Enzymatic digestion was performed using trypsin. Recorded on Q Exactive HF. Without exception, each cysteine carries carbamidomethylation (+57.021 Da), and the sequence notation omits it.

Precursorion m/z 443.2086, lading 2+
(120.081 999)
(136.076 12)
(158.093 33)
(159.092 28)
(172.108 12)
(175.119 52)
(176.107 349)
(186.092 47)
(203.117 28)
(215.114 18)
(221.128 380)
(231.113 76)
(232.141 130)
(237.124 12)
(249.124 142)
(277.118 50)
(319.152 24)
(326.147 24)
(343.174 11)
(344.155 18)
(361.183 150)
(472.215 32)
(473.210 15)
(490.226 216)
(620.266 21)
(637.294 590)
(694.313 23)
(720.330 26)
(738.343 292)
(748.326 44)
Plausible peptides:
#1 FTFEEGR (very high)
Mods: none; Mass error: -0.2 ppm; Explained intensity: 85%; Backbone bonds with an ion: 6 of 6; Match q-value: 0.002; Precursor neutral mass: 884.403 Da; Residues whose order the peaks leave open: none
Assigned peaks: 120.081 -> imm F, 158.093 -> y1-NH3, 175.119 -> y1, 215.114 -> y2-NH3, 221.128 -> a2, 231.113 -> b2-H2O, 232.141 -> y2, 249.124 -> b2, 277.118 -> int FE, 319.152 -> y5^2+, 343.174 -> y3-H2O, 344.155 -> y3-NH3, 361.183 -> y3, 472.215 -> y4-H2O, 490.226 -> y4, 620.266 -> y5-NH3, 637.294 -> y5, 720.330 -> y6-H2O, 738.343 -> y6